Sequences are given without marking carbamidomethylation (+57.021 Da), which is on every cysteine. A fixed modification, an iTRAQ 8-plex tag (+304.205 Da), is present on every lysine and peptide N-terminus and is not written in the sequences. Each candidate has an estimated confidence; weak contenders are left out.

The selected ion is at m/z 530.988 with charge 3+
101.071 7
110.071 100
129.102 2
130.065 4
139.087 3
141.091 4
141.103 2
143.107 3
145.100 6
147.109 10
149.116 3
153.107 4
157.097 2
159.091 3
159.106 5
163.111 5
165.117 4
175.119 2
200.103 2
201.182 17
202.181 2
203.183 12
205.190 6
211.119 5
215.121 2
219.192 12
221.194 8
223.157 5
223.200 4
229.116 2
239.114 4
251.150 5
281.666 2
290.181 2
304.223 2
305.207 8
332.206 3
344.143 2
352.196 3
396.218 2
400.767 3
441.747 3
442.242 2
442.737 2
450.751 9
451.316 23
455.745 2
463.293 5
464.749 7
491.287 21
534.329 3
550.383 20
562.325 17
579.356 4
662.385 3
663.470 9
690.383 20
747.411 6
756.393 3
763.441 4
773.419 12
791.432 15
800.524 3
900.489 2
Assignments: 451.316 -> y1 +K | 550.383 -> y2 +V | 663.470 -> y3 +L | 800.524 -> y4 +H | 400.767 -> y4++ | 491.287 -> b1 +W | 562.325 -> b2 +A | 690.383 -> b3 +Q | 791.432 -> b4 +T | 464.749 -> b5++ +H | 773.419 -> b4-H2O | 455.745 -> b5-H2O++ | 463.293 -> a1 | 534.329 -> a2 | 662.385 -> a3 | 763.441 -> a4 | 200.103 -> int AQ | 211.119 -> int TH-CO | 239.114 -> int TH | 251.150 -> int HL | 352.196 -> int THL | 101.071 -> Q immonium | 110.071 -> H immonium | 159.091 -> W immonium
Possible peptides: {"WAQTHLVK": "99%"}
Explained intensity: 62%
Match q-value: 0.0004
Measured neutral mass: 1589.942 Da
Order not shown by the fragments: none

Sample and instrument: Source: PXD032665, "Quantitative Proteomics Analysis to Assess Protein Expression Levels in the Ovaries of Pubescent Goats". The material is from Capra hircus. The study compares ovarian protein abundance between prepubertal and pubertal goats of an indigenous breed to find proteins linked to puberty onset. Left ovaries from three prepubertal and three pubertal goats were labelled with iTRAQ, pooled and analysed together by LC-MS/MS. Conditions of this sample: strain: Anhui white goat; material: ovary; itraq mix: prepubertal and pubertal ovaries. Proteins were proteolysed with trypsin. These spectra were measured on Q Exactive HF.